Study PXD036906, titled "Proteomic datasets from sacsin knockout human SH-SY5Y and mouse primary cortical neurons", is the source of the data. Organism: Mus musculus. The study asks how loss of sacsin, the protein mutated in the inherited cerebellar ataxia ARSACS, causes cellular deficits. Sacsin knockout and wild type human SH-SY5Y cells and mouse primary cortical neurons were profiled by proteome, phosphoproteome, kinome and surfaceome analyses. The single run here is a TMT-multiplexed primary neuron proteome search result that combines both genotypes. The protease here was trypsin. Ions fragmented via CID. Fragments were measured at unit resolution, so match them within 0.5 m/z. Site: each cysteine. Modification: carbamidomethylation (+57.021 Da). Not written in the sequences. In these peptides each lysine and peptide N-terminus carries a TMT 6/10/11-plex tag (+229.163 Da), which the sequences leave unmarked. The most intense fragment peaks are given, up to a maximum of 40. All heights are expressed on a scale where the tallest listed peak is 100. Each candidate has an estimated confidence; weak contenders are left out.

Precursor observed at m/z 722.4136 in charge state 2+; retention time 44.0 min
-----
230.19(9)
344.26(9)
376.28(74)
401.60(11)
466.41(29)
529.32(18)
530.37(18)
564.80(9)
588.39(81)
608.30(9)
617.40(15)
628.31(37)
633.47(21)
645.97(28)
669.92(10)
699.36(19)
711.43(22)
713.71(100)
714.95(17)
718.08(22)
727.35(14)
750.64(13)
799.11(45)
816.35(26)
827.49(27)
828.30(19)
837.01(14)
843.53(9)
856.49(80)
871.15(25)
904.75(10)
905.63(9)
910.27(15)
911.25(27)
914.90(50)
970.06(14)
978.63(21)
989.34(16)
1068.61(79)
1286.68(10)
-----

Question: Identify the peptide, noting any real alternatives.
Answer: NGQVVEPDK
Chance of being right: 99%
Other possibilities: none

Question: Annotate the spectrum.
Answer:
prec-H2O^2	713.71
y3	588.39
b6	856.49
b8	1068.61
y1	376.28
b4	628.31
y5	816.35
y4-H2O	699.36
b3	529.32
b5	727.35
b1	344.26